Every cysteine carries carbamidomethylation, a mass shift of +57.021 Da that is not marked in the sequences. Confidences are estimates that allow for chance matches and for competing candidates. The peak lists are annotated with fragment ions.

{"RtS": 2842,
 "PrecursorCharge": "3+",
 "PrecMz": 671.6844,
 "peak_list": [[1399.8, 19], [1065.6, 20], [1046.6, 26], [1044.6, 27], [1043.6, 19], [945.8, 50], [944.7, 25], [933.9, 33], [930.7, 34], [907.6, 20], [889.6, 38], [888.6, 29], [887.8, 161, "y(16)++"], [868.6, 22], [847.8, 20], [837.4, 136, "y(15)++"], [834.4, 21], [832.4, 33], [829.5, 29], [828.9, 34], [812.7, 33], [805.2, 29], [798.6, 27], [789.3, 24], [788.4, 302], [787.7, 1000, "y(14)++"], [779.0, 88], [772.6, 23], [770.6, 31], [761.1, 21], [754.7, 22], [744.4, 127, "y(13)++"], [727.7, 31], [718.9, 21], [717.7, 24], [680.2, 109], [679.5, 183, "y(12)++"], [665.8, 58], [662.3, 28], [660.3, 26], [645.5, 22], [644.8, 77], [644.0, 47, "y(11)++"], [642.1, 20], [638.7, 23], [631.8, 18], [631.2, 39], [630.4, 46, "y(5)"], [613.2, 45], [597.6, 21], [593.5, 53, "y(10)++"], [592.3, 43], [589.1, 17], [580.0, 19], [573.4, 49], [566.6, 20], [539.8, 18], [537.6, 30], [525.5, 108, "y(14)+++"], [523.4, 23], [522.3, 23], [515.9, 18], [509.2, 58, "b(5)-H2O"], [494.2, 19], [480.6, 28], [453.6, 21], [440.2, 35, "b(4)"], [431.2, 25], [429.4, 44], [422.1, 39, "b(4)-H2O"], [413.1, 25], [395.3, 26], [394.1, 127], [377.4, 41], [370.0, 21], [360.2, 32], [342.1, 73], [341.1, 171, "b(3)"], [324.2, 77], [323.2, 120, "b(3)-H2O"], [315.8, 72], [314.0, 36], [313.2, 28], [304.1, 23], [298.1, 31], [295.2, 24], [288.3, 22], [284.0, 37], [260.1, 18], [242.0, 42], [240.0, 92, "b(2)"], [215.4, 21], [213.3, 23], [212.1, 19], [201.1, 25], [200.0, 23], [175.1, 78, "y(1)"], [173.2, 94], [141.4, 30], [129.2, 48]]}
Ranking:
1. [Gln->pyro-Glu]-QQTVSEATAQKIDAEVRR, 99%
Modified residues: cyclisation to pyroglutamate on the N-terminus; Formula: C83H141N27O31; Calculated monoisotopic mass: 2012.0287 Da; Cleavages seen: 9 of 17; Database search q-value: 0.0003; Species: Methylorubrum extorquens; Observed mass: 2012.031 Da; Order taken from the database: Q1-Q2, A9-D13, A14-R17

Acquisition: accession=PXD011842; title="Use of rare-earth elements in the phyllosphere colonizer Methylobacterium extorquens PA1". Source species: Methylorubrum extorquens PA1. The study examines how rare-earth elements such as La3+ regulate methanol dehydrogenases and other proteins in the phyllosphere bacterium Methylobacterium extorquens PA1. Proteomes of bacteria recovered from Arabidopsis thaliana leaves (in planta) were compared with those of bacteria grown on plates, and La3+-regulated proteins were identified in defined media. The sample: strain: PA1; material: bacterial cells. The protease used was trypsin. Spectra were acquired by HCD fragmentation; the instrument was Orbitrap Fusion. MS2 resolution: low (0.5 m/z tolerance).